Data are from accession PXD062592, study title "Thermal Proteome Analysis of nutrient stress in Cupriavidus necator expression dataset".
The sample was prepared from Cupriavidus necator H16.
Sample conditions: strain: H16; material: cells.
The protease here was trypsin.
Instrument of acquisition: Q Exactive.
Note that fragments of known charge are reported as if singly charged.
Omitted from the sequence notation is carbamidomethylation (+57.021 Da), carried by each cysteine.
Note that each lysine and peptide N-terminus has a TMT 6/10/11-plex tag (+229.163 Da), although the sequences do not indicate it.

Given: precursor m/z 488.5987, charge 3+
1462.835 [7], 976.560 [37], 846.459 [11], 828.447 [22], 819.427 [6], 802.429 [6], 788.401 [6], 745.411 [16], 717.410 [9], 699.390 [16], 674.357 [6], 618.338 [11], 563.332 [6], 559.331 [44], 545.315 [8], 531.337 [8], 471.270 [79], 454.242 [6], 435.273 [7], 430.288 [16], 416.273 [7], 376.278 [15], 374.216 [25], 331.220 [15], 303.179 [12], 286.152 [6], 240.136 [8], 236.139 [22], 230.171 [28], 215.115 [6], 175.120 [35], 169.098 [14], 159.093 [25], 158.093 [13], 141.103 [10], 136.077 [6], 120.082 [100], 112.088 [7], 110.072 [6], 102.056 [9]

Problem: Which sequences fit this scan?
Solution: TVEWTFPAAGR (confidence 99%)

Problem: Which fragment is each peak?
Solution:
m/z 102.056: immonium E
m/z 112.088: immonium R-17
m/z 120.082: immonium F
m/z 141.103: internal PA-28
m/z 158.093: y1-17
m/z 159.093: immonium W
m/z 169.098: internal PA
m/z 175.120: y1
m/z 215.115: y2-17
m/z 230.171: cleaved tag
m/z 236.139: y5^2
m/z 240.136: internal PAA
m/z 286.152: y3-17
m/z 303.179: y3
m/z 331.220: b1
m/z 374.216: y4
m/z 430.288: b2
m/z 454.242: y5-17
m/z 471.270: y5
m/z 531.337: a3
m/z 559.331: b3
m/z 618.338: y6
m/z 745.411: b4
m/z 828.447: b5-18
m/z 846.459: b5